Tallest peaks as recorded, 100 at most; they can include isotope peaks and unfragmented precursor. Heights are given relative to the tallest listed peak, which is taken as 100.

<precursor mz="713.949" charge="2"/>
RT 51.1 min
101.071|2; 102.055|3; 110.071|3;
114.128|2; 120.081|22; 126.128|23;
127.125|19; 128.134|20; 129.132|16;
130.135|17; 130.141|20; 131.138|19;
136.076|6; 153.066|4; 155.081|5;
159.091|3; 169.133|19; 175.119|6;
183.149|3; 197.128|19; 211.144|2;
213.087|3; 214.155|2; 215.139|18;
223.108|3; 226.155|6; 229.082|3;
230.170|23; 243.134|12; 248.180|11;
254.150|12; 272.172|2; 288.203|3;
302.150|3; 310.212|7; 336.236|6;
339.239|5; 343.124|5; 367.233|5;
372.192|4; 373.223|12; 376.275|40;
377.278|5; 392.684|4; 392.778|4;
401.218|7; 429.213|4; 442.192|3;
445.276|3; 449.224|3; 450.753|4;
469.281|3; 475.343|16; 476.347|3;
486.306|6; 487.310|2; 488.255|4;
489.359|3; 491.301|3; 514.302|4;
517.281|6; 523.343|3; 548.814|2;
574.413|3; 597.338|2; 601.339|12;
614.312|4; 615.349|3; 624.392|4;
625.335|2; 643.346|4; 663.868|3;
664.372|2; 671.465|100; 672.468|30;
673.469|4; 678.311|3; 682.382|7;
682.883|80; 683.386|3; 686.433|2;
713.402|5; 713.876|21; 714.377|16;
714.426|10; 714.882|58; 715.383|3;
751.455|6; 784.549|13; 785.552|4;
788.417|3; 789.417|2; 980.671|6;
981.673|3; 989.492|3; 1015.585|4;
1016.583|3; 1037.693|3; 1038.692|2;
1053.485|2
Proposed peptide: EIFGPVLPVVK[TMT6plex] [99%]
Formula: C67[13C]4H116N13[15N]O16; Monoisotopic mass: 1425.8798 Da; Cleavages seen: 8 of 10; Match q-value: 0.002; Precursor neutral mass: 1425.883 Da; Order not fixed by the main ion series: E1-I2, P5-V6
Labelled peaks: y1 at 376.275, y2 at 475.343, y3 at 574.413, y4 at 671.465, y5 at 784.549, y5++ at 392.778, y7 at 980.671, y8 at 1037.693, b2 at 243.134, b6 at 643.346, b3-H2O at 372.192, b4-H2O at 429.213, b6-H2O at 625.335, a1 at 102.055, a2 at 215.139, a6 at 615.349, int. GPV at 254.150, int. FGP at 302.150, int. PVL at 310.212, int. GPVL at 367.233, int. FGPV at 401.218, Imm-F at 120.081, tag ion at 230.170, reporter ion at 126.128, reporter ion at 127.125, reporter ion at 128.134, reporter ion at 129.132, reporter ion at 130.135, reporter ion at 130.141, reporter ion at 131.138, y1 iso1 at 377.278, y2 iso1 at 476.347, y4 iso1 at 672.468, y4 iso2 at 673.469, y5 iso1 at 785.552, y7 iso1 at 981.673, y8 iso1 at 1038.692

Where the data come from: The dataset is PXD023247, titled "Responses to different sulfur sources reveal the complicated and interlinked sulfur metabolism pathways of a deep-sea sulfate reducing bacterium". The biological material was derived from Oceanidesulfovibrio marinus. Sample conditions: run type: fraction series; strain: CS1; material: cells. The proteins had been digested by trypsin. Fragmentation was carried out by HCD, with Q Exactive Plus as the instrument.